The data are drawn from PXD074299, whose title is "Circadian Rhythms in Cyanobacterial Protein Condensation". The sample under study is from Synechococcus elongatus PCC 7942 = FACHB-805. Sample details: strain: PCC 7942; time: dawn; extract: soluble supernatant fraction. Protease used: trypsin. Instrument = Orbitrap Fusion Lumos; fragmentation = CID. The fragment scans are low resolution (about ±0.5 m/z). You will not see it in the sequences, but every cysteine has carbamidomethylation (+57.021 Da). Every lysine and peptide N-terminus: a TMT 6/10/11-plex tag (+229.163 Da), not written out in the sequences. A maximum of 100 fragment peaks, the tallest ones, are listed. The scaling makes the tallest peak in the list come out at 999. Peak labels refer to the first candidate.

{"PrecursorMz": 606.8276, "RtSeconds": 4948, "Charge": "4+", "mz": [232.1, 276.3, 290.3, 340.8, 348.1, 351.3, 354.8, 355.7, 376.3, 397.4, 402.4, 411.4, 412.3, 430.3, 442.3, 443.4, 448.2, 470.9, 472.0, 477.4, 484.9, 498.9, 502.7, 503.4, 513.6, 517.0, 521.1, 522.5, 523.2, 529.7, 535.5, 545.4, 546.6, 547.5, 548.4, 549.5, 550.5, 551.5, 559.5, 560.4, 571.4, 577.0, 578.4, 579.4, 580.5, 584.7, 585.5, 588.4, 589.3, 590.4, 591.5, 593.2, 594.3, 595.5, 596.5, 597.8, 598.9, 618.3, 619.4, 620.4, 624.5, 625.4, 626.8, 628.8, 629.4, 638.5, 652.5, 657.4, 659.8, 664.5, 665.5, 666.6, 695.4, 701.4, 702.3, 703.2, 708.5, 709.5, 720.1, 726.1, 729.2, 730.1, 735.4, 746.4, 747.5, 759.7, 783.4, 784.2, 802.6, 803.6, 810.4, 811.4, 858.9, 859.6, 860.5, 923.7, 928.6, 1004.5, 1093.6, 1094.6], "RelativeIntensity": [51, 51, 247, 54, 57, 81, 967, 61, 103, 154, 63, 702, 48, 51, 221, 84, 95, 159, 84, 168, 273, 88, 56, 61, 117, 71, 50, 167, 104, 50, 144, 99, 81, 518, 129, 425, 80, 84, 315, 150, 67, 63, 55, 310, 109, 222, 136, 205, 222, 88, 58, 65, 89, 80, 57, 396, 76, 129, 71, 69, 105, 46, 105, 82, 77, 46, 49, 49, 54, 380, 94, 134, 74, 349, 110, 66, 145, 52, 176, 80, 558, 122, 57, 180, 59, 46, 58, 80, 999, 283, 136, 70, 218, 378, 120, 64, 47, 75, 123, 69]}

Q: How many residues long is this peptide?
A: Number of residues: 19.

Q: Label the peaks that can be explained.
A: 232.1 [y2 +GR]; 448.2 [y4 +SE]; 618.3 [y6 +AV]; 746.4 [y7 +Q]; 859.6 [y8 +L]; 498.9 [y9^2 +H]; 1093.6 [y10 +P]; 547.5 [y10^2]; 628.8 [y11^2 +Y]; 664.5 [y12^2 +A]; 729.2 [y13^2 +E]; 802.6 [y14^2 +F]; 858.9 [y15^2 +L]; 923.7 [y16^2 +E]; 442.3 [b2 +VL]; 579.4 [b3 +H]; 290.3 [b3^2]; 708.5 [b4 +E]; 354.8 [b4^2]; 411.4 [b5^2 +L]; 484.9 [b6^2 +F]; 549.5 [b7^2 +E]; 666.6 [b9^2 +AY]; 443.4 [b2 isotope]; 580.5 [b3 isotope]; 709.5 [b4 isotope]; 747.5 [y7 isotope]; 860.5 [y8 isotope]; 1094.6 [y10 isotope]

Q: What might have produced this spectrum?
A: VLHELFEAYPHLQAVSEGR, very high

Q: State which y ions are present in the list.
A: y2, y4, y6, y7, y8, y9, y10, y11, y12, y13, y14, y15 and y16.